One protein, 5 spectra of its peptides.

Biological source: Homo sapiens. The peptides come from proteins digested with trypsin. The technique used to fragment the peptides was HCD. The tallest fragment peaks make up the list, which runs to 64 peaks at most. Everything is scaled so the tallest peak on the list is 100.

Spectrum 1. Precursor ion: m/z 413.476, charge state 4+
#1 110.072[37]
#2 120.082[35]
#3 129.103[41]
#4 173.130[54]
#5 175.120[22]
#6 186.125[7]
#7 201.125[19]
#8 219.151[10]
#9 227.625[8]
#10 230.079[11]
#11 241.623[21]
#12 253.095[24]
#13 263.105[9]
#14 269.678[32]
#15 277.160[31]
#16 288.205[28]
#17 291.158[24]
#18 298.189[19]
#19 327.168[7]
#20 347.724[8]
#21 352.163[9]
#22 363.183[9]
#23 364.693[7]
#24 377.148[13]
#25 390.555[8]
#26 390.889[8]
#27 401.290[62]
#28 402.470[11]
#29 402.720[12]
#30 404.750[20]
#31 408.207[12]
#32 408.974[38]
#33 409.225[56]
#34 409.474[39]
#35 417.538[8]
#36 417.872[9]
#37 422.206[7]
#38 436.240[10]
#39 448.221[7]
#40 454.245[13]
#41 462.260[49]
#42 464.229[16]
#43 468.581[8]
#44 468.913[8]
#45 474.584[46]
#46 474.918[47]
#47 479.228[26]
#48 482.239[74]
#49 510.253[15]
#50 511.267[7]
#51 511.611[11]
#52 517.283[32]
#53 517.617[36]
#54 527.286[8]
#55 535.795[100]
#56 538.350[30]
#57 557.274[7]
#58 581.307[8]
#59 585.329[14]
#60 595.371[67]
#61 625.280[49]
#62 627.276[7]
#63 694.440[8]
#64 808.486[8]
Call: TKDHVFDNVGHLIR
Certainty: near certain
Runners-up: none
Fragment ions: y1 175.120; y2 288.205; y3 401.290; y4 538.350; y4^2 269.678; y5 595.371; y5^2 298.189; y6 694.440; y6^2 347.724; y7 808.486; y7^2 404.750; y8^2 462.260; y9^2 535.795; y10^2 585.329; y10^3 390.555; y11^3 436.240; y12^3 474.584; y13^3 517.283; b4 482.239; b4^2 241.623; b5 581.307; b5^2 291.158; b6^2 364.693; b7^2 422.206; b8^2 479.228; b10^2 557.274; b11^3 417.538; y9-17^2 527.286; b3-18 327.168; b4-18 464.229; a4 454.245; parent-18^4 408.974; int(DN) 230.079; int(DH) 253.095; int(FD) 263.105; int(DHV) 352.163; int(FDN) 377.148; Imm-H 110.072; Imm-F 120.082; y10^3 M+1 390.889; parent-18^4 M+1 409.225; parent-18^4 M+2 409.474; b11^3 M+1 417.872; y12^3 M+1 474.918; y13^3 M+1 517.617

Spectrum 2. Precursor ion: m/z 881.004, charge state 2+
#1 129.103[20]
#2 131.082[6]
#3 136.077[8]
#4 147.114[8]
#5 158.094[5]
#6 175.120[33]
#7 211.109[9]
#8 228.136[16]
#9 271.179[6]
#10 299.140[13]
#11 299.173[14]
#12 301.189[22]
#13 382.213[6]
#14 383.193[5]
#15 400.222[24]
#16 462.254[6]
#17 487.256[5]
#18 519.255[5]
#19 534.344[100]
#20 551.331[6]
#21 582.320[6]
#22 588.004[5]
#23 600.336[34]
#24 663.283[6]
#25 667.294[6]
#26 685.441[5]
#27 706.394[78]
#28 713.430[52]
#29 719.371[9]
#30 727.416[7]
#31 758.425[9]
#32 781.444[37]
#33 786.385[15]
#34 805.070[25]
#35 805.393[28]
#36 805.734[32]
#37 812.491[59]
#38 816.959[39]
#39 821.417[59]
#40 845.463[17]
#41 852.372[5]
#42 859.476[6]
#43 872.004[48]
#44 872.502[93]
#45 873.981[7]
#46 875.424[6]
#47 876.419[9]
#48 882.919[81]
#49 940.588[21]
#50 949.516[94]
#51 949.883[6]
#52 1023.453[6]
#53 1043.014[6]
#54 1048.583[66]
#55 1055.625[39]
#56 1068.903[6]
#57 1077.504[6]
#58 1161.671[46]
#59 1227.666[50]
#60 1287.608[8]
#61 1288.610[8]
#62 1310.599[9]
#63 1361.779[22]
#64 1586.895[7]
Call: KAAESLLVKDGDFLVR
Certainty: near certain
Runners-up: none
Fragment ions: y1 175.120; y4 534.344; y6 706.394; y7 821.417; y8 949.516; y9 1048.583; y10 1161.671; y12 1361.779; y14^2 781.444; y15^2 816.959; b3 271.179; b4 400.222; b5 487.256; b6 600.336; b7 713.430; b8 812.491; b9 940.588; b10 1055.625; b12 1227.666; b15 1586.895; y1-17 158.094; b4-18 382.213; b4-17 383.193; b6-18 582.320; parent-18^2 872.004; parent-17^2 872.502

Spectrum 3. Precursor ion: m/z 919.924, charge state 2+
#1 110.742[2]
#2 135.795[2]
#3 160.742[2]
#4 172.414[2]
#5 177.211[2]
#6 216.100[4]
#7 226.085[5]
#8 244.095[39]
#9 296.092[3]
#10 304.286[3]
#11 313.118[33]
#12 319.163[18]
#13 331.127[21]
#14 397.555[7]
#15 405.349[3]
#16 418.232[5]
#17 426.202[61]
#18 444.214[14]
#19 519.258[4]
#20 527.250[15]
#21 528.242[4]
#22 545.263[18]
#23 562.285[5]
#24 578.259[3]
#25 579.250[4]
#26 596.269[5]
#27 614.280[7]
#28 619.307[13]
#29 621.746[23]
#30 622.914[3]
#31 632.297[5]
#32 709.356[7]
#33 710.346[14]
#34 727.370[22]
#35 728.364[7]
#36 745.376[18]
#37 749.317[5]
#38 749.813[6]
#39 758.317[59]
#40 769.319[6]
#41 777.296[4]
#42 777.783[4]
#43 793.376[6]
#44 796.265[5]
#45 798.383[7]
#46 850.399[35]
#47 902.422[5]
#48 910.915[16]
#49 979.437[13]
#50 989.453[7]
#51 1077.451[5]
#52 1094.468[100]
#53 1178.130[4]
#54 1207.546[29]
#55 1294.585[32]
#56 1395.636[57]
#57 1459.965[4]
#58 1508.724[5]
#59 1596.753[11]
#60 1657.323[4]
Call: NESITSLDEGSSGGSVGN(deam)K
Certainty: near certain
Runners-up: none
Fragment ions: y3 319.163; y4 418.232; y6 562.285; y7 619.307; y9 793.376; y10 850.399; y11 979.437; y12 1094.468; y13 1207.546; y14 1294.585; y15 1395.636; y16 1508.724; y17^2 798.383; b2 244.095; b3 331.127; b4 444.214; b5 545.263; b6 632.297; b7 745.376; b9 989.453; y12-17 1077.451; b2-18 226.085; b3-18 313.118; b4-18 426.202; b5-18 527.250; b5-17 528.242; b6-18 614.280; b7-18 727.370; b7-17 728.364; a2 216.100; parent-18^2 910.915

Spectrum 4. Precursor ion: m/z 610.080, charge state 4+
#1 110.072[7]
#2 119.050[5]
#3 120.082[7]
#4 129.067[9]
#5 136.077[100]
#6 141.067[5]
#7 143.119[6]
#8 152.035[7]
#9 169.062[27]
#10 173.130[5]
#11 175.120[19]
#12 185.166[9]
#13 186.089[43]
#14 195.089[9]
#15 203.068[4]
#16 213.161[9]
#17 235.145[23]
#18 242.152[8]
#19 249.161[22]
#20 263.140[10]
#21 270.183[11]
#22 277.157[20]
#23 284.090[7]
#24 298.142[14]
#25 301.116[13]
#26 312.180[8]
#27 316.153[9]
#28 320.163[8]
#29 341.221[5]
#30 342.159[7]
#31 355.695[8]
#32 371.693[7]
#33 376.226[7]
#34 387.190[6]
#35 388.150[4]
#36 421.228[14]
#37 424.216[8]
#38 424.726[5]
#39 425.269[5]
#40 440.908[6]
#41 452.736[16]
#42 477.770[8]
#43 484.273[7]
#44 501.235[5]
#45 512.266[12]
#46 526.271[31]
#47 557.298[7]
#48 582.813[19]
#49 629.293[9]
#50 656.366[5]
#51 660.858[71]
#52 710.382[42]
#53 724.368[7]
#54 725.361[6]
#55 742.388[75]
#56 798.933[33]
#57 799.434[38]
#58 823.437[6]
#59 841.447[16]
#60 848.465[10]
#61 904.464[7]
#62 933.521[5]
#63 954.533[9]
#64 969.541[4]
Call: GQDSLAGLVLYVGLFGHPGMLHR
Certainty: near certain
Runners-up: none
Fragment ions: y1 175.120; y2 312.180; y3 425.269; y6 710.382; y6^2 355.695; y8 904.464; y8^2 452.736; y9^2 526.271; y10^2 582.813; y12^2 660.858; y12^3 440.908; y14^2 798.933; y15^2 848.465; y17^2 933.521; b2 186.089; b3 301.116; b4 388.150; b5 501.235; b7 629.293; b9 841.447; b10 954.533; b2-17 169.062; b3-17 284.090; b8-18 724.368; b9-18 823.437; int(AG) 129.067; int(LV-28) 185.166; int(GH) 195.089; int(DS) 203.068; int(LV) 213.161; int(YV-28) 235.145; int(LAG) 242.152; int(LY-28) 249.161; int(YV) 263.140; int(GLV) 270.183; int(LY) 277.157; int(DSL-18) 298.142; int(DSL) 316.153; int(YVG) 320.163; int(AGLV) 341.221; int(FGH) 342.159; int(VLY) 376.226; int(DSLA) 387.190; Imm-H 110.072; Imm-F 120.082; Imm-Y 136.077; y14^2 M+1 799.434

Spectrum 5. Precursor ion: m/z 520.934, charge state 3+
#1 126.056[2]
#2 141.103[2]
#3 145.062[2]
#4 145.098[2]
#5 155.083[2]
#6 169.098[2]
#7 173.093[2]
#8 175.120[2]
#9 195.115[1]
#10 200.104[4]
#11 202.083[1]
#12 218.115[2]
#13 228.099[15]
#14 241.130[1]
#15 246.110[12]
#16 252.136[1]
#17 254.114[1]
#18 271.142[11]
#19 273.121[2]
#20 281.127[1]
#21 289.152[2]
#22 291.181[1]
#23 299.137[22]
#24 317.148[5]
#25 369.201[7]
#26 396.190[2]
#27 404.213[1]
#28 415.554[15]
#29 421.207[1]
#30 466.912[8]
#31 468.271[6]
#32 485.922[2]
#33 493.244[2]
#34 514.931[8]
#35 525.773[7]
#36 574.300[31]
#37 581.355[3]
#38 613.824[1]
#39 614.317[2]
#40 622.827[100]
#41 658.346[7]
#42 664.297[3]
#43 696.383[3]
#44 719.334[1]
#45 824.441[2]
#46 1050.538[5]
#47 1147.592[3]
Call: SGTAPPPQ(deam)QDLVGHR
Certainty: very likely
Runners-up: none
Fragment ions: y1 175.120; y3 369.201; y4 468.271; y5 581.355; y5^2 291.181; y6 696.383; y7 824.441; y9 1050.538; y9^2 525.773; y10 1147.592; y10^2 574.300; y11^2 622.827; y12^2 658.346; b2 145.062; b3 246.110; b4 317.148; y7-17^2 404.213; y11-18^2 613.824; y11-17^2 614.317; b3-18 228.099; b4-18 299.137; b5-18 396.190; b6-18 493.244; b8-18 719.334; a3 218.115; a4 289.152; parent-18^3 514.931; int(AP-28) 141.103; int(TA-28) 145.098; int(TA-18) 155.083; int(AP) 169.098; int(TA) 173.093; int(PP) 195.115; int(PPPQ(deam)QD) 664.297

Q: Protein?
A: SHC-transforming protein 4 (SHC4, Q6S5L8).

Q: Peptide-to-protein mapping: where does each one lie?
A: GQDSLAGLVLYVGLFGHPGMLHR (5-27), NESITSLDEGSSGGSVGNK (35-53), SGTAPPPQQDLVGHR (140-154), KAAESLLVKDGDFLVR (534-549), TKDHVFDNVGHLIR (582-595).

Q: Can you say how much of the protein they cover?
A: They account for 87 of the protein's 630 residues (14%).